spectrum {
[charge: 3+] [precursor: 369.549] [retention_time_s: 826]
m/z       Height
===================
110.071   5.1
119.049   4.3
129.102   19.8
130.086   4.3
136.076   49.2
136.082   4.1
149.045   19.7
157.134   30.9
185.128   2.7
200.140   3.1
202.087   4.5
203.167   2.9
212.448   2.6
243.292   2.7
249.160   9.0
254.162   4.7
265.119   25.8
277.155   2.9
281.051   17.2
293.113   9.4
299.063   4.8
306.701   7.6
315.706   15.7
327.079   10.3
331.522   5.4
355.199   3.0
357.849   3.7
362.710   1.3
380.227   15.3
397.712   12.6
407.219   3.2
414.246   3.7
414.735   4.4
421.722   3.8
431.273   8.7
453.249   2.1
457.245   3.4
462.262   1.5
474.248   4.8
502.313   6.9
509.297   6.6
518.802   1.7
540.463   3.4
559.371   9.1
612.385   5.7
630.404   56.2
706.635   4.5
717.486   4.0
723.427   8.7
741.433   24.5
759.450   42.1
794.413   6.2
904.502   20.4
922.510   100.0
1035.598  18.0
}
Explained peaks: {"y3 +RQK": 431.273, "y4 +K": 559.371, "y5 +A": 630.404, "y5++": 315.706, "y6 +E": 759.450, "y6++": 380.227, "y7 +Y": 922.510, "y8 +L": 1035.598, "b2 +AL": 185.128, "y1-H2O": 129.102, "y1-NH3": 130.086, "y3-NH3": 414.246, "y6-H2O": 741.433, "y7-H2O": 904.502, "y7-NH3++": 453.249, "y8-H2O++": 509.297, "a2": 157.134, "AK internal": 200.140, "LY-CO internal": 249.160, "YE-CO internal": 265.119, "LY internal": 277.155, "YE internal": 293.113, "Y immonium": 136.076}
Interpretation: ALYEAKRQK
How sure: 0.99
Modified residues: none; Elemental formula: C49H83N15O14; Theoretical neutral mass: 1105.6244 Da; Explained intensity: 73%; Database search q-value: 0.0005; Protein: Integrin alpha-3 (ITGA3, P26006); Order not shown by the fragments: R7-K9

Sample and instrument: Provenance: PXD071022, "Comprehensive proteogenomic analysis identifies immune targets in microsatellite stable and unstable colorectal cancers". Species sampled: Homo sapiens. No protease was added before measurement. Spectra from Orbitrap Ascend.